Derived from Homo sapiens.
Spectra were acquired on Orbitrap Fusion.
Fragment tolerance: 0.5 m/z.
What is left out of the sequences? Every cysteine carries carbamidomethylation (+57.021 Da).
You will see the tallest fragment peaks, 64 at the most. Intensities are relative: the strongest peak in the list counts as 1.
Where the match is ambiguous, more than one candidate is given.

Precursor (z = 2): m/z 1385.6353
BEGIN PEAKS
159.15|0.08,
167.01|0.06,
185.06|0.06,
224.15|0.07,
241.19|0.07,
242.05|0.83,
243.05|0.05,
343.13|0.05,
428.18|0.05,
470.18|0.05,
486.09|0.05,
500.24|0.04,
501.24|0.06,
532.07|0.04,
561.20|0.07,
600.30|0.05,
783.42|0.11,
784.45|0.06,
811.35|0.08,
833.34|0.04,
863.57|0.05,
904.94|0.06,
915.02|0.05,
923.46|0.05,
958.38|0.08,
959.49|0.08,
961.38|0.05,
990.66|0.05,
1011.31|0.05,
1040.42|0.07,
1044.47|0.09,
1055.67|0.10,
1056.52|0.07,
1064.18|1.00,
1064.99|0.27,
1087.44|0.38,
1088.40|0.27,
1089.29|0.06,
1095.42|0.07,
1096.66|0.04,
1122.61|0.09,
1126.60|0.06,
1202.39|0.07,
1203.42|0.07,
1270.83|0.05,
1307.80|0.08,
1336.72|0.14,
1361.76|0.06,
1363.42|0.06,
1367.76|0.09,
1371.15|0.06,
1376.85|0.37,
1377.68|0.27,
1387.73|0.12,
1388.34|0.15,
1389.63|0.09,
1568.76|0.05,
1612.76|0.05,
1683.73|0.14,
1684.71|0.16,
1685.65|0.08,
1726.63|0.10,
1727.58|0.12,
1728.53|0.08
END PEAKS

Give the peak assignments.
- y18++, 1064.18
- y2, 242.05
- y9, 1087.44
- p-H2O++, 1376.85
- y9 iso1, 1088.40
- b15 iso1, 1684.71
- y12, 1388.34
- b15, 1683.73
- y15 iso1, 1727.58
- y15, 1726.63
- b9, 1044.47
- y8, 958.38
- y7, 811.35
- imm(W), 159.15
- y2-H2O, 224.15
- y5, 561.20
- y10, 1202.39
- y1, 185.06
- y1-H2O, 167.01
- a5, 501.24
- y4-H2O, 486.09
- b3, 343.13
- y14-NH3, 1612.76
- b14, 1568.76

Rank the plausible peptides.
VGWSVDFSR[Label:13C(6)15N(4)]PQLGEDEFSYGFDGR[Label:13C(6)15N(4)]
ID confidence: near certain

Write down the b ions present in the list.
b3, b9, b14 and b15.